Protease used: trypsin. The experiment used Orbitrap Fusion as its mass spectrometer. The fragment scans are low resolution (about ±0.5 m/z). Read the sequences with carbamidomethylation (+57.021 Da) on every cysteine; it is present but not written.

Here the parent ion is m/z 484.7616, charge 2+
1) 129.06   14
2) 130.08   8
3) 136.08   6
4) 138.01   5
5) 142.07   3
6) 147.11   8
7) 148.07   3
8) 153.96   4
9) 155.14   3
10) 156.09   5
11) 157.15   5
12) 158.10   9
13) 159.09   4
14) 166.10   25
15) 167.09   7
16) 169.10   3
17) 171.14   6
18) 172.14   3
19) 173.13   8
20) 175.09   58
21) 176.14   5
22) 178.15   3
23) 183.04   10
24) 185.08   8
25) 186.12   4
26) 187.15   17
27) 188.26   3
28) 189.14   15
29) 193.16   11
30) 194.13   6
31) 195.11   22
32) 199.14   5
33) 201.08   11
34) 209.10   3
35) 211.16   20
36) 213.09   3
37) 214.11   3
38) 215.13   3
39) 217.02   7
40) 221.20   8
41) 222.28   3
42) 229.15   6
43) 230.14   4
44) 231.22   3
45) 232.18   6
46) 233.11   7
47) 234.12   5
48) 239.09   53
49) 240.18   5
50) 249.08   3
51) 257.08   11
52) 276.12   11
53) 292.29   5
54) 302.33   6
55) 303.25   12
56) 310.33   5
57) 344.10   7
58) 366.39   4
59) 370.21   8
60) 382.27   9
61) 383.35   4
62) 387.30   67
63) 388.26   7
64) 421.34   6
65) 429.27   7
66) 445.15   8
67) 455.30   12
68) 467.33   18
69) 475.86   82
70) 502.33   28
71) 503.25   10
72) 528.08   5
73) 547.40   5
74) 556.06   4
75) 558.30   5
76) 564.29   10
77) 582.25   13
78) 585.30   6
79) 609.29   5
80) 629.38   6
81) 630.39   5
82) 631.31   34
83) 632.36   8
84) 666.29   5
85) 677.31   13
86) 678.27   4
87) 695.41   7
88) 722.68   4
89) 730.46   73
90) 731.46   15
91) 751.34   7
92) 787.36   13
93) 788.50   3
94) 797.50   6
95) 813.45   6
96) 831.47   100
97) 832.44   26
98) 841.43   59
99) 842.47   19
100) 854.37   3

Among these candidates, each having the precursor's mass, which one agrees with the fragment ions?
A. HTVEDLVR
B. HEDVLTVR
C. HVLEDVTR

A (HTVEDLVR). Compare the matched b and y ions: 11 for A, 4 for B and 6 for C.

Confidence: 99%
Ion assignments: 158.10 (y1-NH3+) | 175.09 (y1+) | 211.16 (a2+) | 221.20 (b2-H2O+) | 239.09 (b2+) | 257.08 (y2-NH3+) | 370.21 (y3-NH3+) | 387.30 (y3+) | 388.26 (y3+ 13C) | 467.33 (b4+) | 475.86 (p-H2O++) | 502.33 (y4+) | 503.25 (y4+ 13C) | 564.29 (b5-H2O+) | 582.25 (b5+) | 631.31 (y5+) | 632.36 (y5+ 13C) | 677.31 (b6-H2O+) | 678.27 (b6-H2O+ 13C) | 695.41 (b6+) | 730.46 (y6+) | 731.46 (y6+ 13C) | 813.45 (y7-H2O+) | 831.47 (y7+) | 832.44 (y7+ 13C)